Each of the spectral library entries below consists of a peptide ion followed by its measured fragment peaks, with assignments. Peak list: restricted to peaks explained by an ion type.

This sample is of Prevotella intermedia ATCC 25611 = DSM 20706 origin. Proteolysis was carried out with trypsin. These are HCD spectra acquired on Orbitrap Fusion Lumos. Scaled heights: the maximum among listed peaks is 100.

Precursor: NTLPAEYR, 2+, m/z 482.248
86.096 43 imm. L/I
87.055 2 a1
102.055 3 imm. E
136.076 7 imm. Y
158.092 2 y1-NH3
175.119 8 y1
188.103 13 a2
198.087 15 b2-H2O
216.098 20 b2
298.140 3 int(PAE)
311.172 9 b3-H2O
312.155 2 b3-NH3
318.161 13 y5++
329.182 5 b3
338.182 15 y2
467.225 2 y3
538.262 6 y4
617.302 2 y5-H2O
618.289 5 y5-NH3
635.314 100 y5
748.398 17 y6
Match confidence: 99%